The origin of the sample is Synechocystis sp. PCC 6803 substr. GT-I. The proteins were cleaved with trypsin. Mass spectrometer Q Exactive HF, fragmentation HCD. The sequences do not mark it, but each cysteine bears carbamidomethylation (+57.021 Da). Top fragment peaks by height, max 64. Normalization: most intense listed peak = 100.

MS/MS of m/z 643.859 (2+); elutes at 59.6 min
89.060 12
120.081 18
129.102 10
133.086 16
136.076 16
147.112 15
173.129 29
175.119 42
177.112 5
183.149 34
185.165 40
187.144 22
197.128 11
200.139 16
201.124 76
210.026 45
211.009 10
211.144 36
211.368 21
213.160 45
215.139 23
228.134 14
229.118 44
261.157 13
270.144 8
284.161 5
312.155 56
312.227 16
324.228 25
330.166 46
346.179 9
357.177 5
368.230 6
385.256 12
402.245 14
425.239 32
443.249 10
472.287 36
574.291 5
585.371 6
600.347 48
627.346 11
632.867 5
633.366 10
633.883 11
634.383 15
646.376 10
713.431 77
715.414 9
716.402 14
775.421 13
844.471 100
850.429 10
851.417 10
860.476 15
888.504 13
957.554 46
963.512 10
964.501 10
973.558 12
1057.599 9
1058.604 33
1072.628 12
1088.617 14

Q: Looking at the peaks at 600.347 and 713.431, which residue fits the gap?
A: Gap 113.084: leucine or isoleucine (L/I), residue mass 113.084.

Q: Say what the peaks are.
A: y1+ (175.12), internal PL-CO (183.15), internal LT-CO (187.14), internal LT-H2O (197.13), a2+ (201.12), internal PL (211.14), internal LT (215.14), b2+ (229.12), b3-H2O+ (312.16), b3+ (330.17), internal TLM (346.18), y3-NH3+ (368.23), y3+ (385.26), b4-H2O+ (425.24), b4+ (443.25), y4+ (472.29), b5+ (574.29), y5+ (600.35), y6+ (713.43), y7+ (844.47), y8+ (957.55), y9+ (1058.60)

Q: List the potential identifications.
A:
1) DLTLMLQSPLR: 99%

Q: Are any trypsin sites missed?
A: Count: 0.

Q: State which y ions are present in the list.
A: y1, y3, y4, y5, y6, y7, y8 and y9.

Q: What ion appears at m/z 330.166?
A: What appears at m/z 330.166 is b3+, namely the first 3 residues (DLT), charge 1+.